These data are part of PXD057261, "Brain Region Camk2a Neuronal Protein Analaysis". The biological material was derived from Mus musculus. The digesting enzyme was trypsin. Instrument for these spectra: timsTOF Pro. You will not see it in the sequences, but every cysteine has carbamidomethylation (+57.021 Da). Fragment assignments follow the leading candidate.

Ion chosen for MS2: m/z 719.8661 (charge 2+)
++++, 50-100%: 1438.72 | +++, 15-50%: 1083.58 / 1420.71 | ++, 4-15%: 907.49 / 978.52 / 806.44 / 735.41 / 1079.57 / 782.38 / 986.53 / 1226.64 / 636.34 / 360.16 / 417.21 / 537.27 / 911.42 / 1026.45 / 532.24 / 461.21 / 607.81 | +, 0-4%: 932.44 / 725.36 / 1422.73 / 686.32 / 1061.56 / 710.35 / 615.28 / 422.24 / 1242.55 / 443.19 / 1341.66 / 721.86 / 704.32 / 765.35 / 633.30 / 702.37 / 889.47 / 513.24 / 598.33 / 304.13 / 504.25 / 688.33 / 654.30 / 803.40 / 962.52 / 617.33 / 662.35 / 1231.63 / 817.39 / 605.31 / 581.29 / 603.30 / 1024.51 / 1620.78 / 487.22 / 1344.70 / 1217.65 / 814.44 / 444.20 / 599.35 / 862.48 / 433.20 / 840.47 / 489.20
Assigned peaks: [(422.24, "y4"), (537.27, "y5 +D"), (636.34, "y6 +V"), (735.41, "y7 +V"), (806.44, "y8 +A"), (907.49, "y9 +T"), (978.52, "y10 +A"), (1079.57, "y11 +T"), (1226.64, "y12 +F"), (1341.66, "y13 +D"), (360.16, "b3 +PDF"), (461.21, "b4 +T"), (532.24, "b5 +A"), (704.32, "b7 +TA"), (803.40, "b8 +V"), (889.47, "y9-H2O"), (1061.56, "y11-H2O"), (605.31, "y12-NH3 2+"), (443.19, "b4-H2O"), (615.28, "b6-H2O"), (686.32, "b7-H2O"), (504.25, "a5"), (1438.72, "prec")]
Leading candidate: PDFTATAVVDGAFK - very strong, 99%
Calculated mass: 1437.7140 Da
Bonds covered: 10 of 13
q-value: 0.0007
Species: Mus musculus
Termini: one end was not made by the enzyme
Order not shown by the fragments: G11-K14